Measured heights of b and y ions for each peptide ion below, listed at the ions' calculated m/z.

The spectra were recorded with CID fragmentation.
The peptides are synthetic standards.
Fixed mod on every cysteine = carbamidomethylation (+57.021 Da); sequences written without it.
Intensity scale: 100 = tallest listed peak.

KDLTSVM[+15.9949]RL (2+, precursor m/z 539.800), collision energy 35
244.129 21 b2
267.657 1 y4++
273.150 1 b5++
288.203 5 y2
311.173 4 y5++
357.213 20 b3
361.697 1 y6++
396.202 2 b7++
418.239 3 y7++
435.238 15 y3
458.261 11 b4
474.253 41 b8++
475.752 3 y8++
534.307 9 y4
545.293 1 b5
621.339 50 y5
644.361 7 b6
722.387 65 y6
791.397 3 b7
835.471 66 y7
947.498 1 b8
950.498 100 y8

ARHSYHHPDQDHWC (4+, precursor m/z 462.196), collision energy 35
179.048 19 y1
183.106 6 b3++
205.771 1 b5+++
226.622 4 b4++
228.146 3 b2
251.458 2 b6+++
297.144 3 b7+++
308.154 3 b5++
309.110 2 y4++
329.495 3 b8+++
365.128 38 y2
365.204 38 b3
365.475 38 y8+++
367.837 33 b9+++
373.140 5 y5++
376.683 10 b6++
411.161 9 y9+++
445.212 83 b7++
448.866 15 b11+++
479.180 100 y7++
493.739 3 b8++
494.527 59 y11+++
494.552 59 b12+++
502.187 4 y3
547.709 9 y8++
551.252 13 b9++
556.579 27 b13+++
592.247 35 y13+++
615.282 10 b10++
615.300 10 b5
616.239 13 y9++
617.214 8 y4
672.795 24 b11++
741.286 35 y11++
741.325 35 b12++
745.272 11 y5
752.359 18 b6
834.364 1 b13++
860.299 3 y6
889.418 2 b7
957.352 2 y7
1094.411 1 y8
1101.497 1 b9
1229.556 1 b10
1344.583 1 b11

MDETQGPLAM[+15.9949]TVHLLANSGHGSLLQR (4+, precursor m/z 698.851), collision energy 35
247.075 3 b2
270.824 1 y7+++
289.831 1 y8+++
303.178 1 y2
308.692 1 y5++
337.203 1 y6++
376.117 4 b3
380.535 1 y11+++
405.733 2 y7++
416.262 1 y3
418.230 1 y12+++
434.243 1 y8++
455.925 1 y13+++
477.165 5 b4
501.611 2 y14+++
529.346 1 y4
568.316 3 y16+++
570.299 2 y11++
605.224 8 b5
616.378 1 y5
617.328 6 y17+++
626.841 2 y12++
641.007 10 y18+++
662.245 8 b6
673.399 3 y6
683.383 6 y13++
707.335 1 b20+++
711.053 23 y20+++
714.318 1 b13++
726.342 1 b21+++
730.060 100 y21+++
751.913 5 y14++
755.353 1 b22+++
759.298 1 b7
772.746 25 y22+++
801.447 1 y15++
806.429 26 y23+++
810.458 1 y7
827.402 1 b15++
830.742 1 b24+++
849.443 27 y24+++
851.971 2 y16++
872.382 1 b8
873.428 1 b25+++
887.785 25 y25+++
925.489 4 y17++
943.419 1 b9
954.512 1 y9
963.458 1 b18++
1017.549 1 y19++
1060.499 1 b20++
1066.076 2 y20++
1068.554 1 y10
1090.454 1 b10
1094.586 2 y21++
1158.616 1 y22++
1191.502 1 b11
1252.676 1 y12
1273.661 1 y24++
1309.639 1 b25++
1427.629 1 b13

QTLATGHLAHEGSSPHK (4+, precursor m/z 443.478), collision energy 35
147.113 4 y1
191.116 1 y3++
230.114 3 b2
234.632 1 y4++
278.148 1 y5++
284.172 1 y2
306.659 10 y6++
317.154 1 y9+++
343.198 3 b3
344.186 3 b10+++
355.185 2 b7++
381.224 28 y3
387.200 3 b11+++
400.535 25 y11+++
406.207 2 b12+++
414.235 1 b4
439.709 1 y8++
447.246 16 b9++
453.225 88 y13+++
464.229 1 b14+++
468.257 2 y4
475.228 8 y9++
476.904 100 y14+++
496.579 1 b15+++
515.282 63 b5
531.770 11 y10++
542.266 53 b16+++
555.289 6 y5
572.304 4 b6
580.296 7 b11++
600.299 8 y11++
612.310 10 y6
679.334 4 y13++
695.839 1 b14++
714.853 1 y14++
741.353 4 y7
771.395 1 y15++
822.447 1 b8
878.411 1 y8
1216.607 1 b12

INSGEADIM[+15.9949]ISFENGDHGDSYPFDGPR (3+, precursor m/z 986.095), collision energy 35
296.148 1 y5++
315.166 3 b3
329.193 12 y3
372.188 6 b4
426.206 3 y7++
444.220 1 y4
469.722 2 y8++
501.230 4 b5
527.235 3 y9++
555.746 8 y10++
572.267 7 b6
591.289 2 y5
624.276 6 y11++
681.789 3 y12++
687.294 8 b7
688.341 12 y6
767.321 15 y14++
800.378 8 b8
831.843 19 y15++
851.405 4 y7
905.377 21 y16++
923.899 13 b17++
938.437 17 y8
947.414 17 b9
948.893 63 y17++
952.410 3 b18++
1005.435 24 y18++
1009.923 3 b19++
1053.439 8 b20++
1053.464 8 y9
1060.498 9 b10
1078.953 58 y19++
1110.485 13 y10
1134.971 4 b21++
1135.495 47 y20++
1147.530 4 b11
1183.498 7 b22++
1193.008 71 y21++
1228.527 95 y22++
1247.544 6 y11
1257.032 8 b23++
1293.048 27 y23++
1294.598 4 b12
1314.545 11 b24++
1321.559 41 y24++
1343.056 4 b25++
1365.075 100 y25++
1419.592 2 y13
1422.096 4 y26++
1423.641 1 b13
1533.635 4 y14
1537.684 2 b14
1594.705 1 b15
1709.732 1 b16

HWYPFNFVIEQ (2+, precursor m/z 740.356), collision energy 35
276.119 16 y2
324.146 2 b2
366.169 1 b5++
389.203 23 y3
423.190 1 b6++
487.209 18 b3
488.271 16 y4
496.724 3 b7++
546.259 18 b8++
584.262 6 b4
602.801 29 b9++
635.340 14 y5
667.322 44 b10++
731.330 44 b5
749.383 2 y6
845.373 14 b6
896.451 1 y7
992.441 33 b7
993.504 39 y8
1091.510 76 b8
1156.567 2 y9
1204.594 100 b9
1333.636 48 b10

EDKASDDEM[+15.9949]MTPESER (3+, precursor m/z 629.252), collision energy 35
187.090 1 b3++
196.100 1 y3++
245.077 1 b2
266.124 1 b5++
304.162 1 y2
309.148 10 y5++
359.672 4 y6++
373.172 1 b3
381.151 1 b7++
391.194 2 y3
425.192 1 y7++
444.209 1 b4
445.672 1 b8++
498.710 6 y8++
519.190 6 b9++
520.236 3 y4
531.241 1 b5
563.231 2 y9++
584.710 10 b10++
617.289 100 y5
620.745 10 y10++
635.234 1 b11++
646.268 1 b6
678.258 2 y11++
683.760 1 b12++
718.337 11 y6
748.282 2 b13++
757.293 2 y13++
761.295 1 b7
791.798 1 b14++
821.340 1 y14++
849.377 7 y7
890.337 3 b8
996.412 1 y8
1037.373 2 b9
1125.455 1 y9
1168.413 1 b10
1269.461 2 b11